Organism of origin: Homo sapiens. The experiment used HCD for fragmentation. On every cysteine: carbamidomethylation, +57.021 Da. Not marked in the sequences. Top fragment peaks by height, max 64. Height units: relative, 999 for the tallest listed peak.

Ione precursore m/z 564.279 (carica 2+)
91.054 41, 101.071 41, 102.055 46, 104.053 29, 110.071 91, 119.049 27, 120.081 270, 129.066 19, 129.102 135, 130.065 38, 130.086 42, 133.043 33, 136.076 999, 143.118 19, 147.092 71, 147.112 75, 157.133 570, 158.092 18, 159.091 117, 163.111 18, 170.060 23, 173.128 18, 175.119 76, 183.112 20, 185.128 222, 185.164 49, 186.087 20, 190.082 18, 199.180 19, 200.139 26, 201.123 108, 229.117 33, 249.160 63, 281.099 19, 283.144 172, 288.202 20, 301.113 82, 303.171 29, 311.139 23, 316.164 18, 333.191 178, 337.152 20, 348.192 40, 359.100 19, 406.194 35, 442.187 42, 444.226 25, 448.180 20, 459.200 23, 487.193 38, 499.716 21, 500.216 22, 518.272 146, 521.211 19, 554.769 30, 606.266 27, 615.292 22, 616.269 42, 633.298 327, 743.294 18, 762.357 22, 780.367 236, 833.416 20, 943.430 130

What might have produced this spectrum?
ALYFN[Deamidated]GQWK - 0.99

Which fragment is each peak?
101.07 = imm Q, 120.08 = imm F, 129.10 = y1-18, 130.09 = y1-17, 136.08 = imm Y, 147.11 = y1, 157.13 = a2, 158.09 = internal-GQ-28, 159.09 = imm W, 185.13 = b2, 186.09 = internal-GQ, 283.14 = internal-YF-28, 301.11 = internal-N[Deamidated]GQ, 311.14 = internal-YF, 316.16 = y2-17, 333.19 = y2, 348.19 = b3, 444.23 = y3-17, 448.18 = internal-FN[Deamidated]GQ, 487.19 = internal-N[Deamidated]GQW, 518.27 = y4, 616.27 = y5-17, 633.30 = y5, 780.37 = y6, 943.43 = y7

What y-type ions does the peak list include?
y1, y2, y4, y5, y6 and y7.

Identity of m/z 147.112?
m/z 147.112 is identified as y1, representing the last residue (K), charge 1+.

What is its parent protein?
Plasminogen activator inhibitor 1 (SERPINE1, P05121), residues 191 to 199.